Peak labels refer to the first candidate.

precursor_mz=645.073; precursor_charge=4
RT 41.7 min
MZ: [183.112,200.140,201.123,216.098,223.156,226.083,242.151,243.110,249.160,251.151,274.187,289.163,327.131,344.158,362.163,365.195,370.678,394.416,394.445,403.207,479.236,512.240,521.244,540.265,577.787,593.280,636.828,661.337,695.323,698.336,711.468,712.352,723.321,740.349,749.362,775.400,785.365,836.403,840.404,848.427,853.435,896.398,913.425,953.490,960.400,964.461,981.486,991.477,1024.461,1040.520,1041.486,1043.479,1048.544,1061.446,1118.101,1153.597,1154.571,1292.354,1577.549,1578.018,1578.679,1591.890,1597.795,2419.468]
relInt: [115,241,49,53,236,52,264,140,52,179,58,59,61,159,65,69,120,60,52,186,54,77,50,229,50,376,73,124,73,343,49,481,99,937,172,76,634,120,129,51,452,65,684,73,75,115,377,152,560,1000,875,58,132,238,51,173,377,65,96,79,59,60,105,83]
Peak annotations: 183.11 is int(VT-H2O), 200.14 is a2, 201.12 is int(VT), 216.10 is int(TN), 223.16 is int(IH-CO), 242.15 is int(LQ), 243.11 is int(NQ), 251.15 is int(IH), 289.16 is y2, 344.16 is int(TNQ), 362.16 is b6-NH3(2+), 365.20 is b3, 370.68 is b6(2+), 403.21 is y3, 479.24 is b4, 512.24 is y9-H2O(2+), 521.24 is y9(2+), 540.27 is y4, 577.79 is y10(2+), 593.28 is b5, 698.34 is y6, 712.35 is b12(2+), 723.32 is b6-NH3, 740.35 is b6, 749.36 is y13(2+), 785.37 is y7, 836.40 is b7-NH3, 853.44 is b7, 896.40 is y8-NH3, 913.43 is y8, 953.49 is a8, 964.46 is b8-NH3, 981.49 is b8, 1024.46 is y9-NH3, 1041.49 is y9, 1154.57 is y10
ID: NIHNNFLQVTNQIQQSGTHNNR
Probability: 99%
Alternative assignments: n/a
Mods: none
Formula: C107H169N39O36
Calculated mass: 2576.2592 Da
Intensity explained: 73%
Cleavages seen: 15 of 21
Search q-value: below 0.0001

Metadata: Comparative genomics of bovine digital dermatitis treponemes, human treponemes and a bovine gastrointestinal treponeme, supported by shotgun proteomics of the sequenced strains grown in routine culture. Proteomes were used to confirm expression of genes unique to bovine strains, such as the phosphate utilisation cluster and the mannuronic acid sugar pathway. Sample conditions: organism: Treponema phagedenis; material: cell pellet. The sample was digested using trypsin. The instrument was Q Exactive.